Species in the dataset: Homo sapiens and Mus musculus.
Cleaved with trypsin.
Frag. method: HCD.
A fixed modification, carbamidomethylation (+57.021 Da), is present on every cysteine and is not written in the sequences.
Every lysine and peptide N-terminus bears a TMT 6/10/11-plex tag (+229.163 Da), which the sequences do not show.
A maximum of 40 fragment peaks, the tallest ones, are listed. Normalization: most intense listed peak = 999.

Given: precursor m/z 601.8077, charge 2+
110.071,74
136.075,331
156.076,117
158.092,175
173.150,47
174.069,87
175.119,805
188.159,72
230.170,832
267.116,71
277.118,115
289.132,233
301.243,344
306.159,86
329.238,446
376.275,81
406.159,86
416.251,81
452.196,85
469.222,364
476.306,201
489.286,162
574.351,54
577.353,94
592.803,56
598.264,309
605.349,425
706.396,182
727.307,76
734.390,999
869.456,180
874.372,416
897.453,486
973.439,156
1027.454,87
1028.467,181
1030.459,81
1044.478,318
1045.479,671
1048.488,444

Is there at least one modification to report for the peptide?
No reportable modification.

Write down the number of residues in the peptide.
Residues: 7.

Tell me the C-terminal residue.
That is arginine (R).

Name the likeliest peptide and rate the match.
VFEEYMR (confidence 99%)

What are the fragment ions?
immonium Y: 136.08
y1-NH3: 158.09
y1: 175.12
tag ion: 230.17
int. FE: 277.12
y2-NH3: 289.13
a1: 301.24
y2: 306.16
b1: 329.24
int. FEE: 406.16
y3-NH3: 452.20
y3: 469.22
b2: 476.31
a3: 577.35
prec-H2O++: 592.80
y4: 598.26
b3: 605.35
a4: 706.40
y5: 727.31
b4: 734.39
a5: 869.46
y6: 874.37
b5: 897.45